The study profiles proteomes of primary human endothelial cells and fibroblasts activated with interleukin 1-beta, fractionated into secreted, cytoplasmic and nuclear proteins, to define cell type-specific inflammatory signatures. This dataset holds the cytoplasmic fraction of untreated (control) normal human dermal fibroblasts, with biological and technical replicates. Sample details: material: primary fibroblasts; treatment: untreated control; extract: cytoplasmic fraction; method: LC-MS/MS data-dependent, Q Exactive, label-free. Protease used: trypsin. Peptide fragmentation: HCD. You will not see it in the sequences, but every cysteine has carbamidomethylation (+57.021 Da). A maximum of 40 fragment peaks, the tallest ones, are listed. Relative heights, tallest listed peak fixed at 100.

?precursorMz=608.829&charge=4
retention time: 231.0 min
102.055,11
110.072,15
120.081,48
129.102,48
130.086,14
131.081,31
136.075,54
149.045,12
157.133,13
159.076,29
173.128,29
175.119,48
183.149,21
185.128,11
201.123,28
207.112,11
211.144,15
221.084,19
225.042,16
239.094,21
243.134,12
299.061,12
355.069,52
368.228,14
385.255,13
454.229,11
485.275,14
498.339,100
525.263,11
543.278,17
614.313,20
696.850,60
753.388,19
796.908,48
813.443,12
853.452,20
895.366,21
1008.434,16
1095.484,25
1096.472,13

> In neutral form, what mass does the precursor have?
With 1.00728 as the proton mass, (m/z − 1.00728) × 4 = 2431.287 Da.

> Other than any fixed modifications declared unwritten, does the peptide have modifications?
No modification to report.

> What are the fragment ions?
{"y1 +R": 175.119, "y3 +PL": 385.255, "y4 +L": 498.339, "y7 +AED": 813.443, "y8++ +R": 485.275, "y11++ +YME": 696.850, "y12++ +I": 753.388, "y13++ +S": 796.908, "y14++ +L": 853.452, "b2 +SA": 159.076, "b6": 543.278, "b7 +A": 614.313, "y3-NH3": 368.228, "b5-H2O": 454.229, "b6-H2O": 525.263, "a2": 131.081, "int. LA-CO": 157.133, "int. LS-CO": 173.128, "int. LP-CO": 183.149, "int. LA": 185.128, "int. LS": 201.123, "int. LP": 211.144, "int. EL": 243.134, "immonium E": 102.055, "immonium Y": 136.075}

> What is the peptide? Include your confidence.
SAELAAALLSIYMERAEDLPLR (very strong)

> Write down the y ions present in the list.
y1, y3, y4, y7, y8, y11, y12, y13 and y14.

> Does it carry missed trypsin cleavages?
The sequence shows 1: after R15.

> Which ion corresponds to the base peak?
m/z 498.339, ion y4, the last 4 residues (LPLR), charge 1+.